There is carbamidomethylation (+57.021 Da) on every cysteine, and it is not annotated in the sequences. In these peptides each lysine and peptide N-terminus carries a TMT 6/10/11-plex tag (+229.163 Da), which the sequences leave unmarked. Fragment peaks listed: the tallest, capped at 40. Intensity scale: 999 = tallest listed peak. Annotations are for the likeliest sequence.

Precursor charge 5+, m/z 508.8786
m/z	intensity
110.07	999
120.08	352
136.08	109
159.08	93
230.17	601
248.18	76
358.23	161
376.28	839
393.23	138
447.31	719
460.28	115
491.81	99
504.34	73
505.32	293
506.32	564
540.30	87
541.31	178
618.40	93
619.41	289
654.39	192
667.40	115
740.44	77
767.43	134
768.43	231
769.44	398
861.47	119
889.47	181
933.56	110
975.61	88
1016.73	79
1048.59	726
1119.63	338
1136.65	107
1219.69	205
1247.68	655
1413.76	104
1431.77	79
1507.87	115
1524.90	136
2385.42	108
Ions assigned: 376.28 is y1+; 1048.59 is b5+; 447.31 is y2+; 1247.68 is b7+; 230.17 is intact tag; 120.08 is Imm-F; 1119.63 is b6+; 1219.69 is a7+; 358.23 is b1+; 933.56 is b4+; 1413.76 is b9-H2O+; 159.08 is internal SA; 1431.77 is b9+
Peptide matches: {"QMSKDAQPSFSAEDIAK": "high, 99%"}
PTMs: only the fixed ones | Formula: C102[13C]12H185N24[15N]3O35S | Explained intensity: 49% | Bond coverage: 8 of 16 | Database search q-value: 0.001 | From protein: DNA replication licensing factor MCM3 (MCM3, P25205)

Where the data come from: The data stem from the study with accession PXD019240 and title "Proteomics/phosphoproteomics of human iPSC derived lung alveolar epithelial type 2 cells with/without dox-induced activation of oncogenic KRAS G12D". Sample organism: Homo sapiens. Sample details: strain: iPSC line with NKX2-1 GFP and SFTPC tdTomato reporters; material: iPSC-derived alveolar epithelial type 2 cells; genotype: doxycycline-inducible KRAS G12D in AAVS1; extract: whole proteome; tmt mix: doxycycline vs vehicle. Proteins were digested with trypsin. The instrument used was Q Exactive HF-X. Peaks come from MaxQuant's processed lists, in which most multiply charged fragments are given as 1+.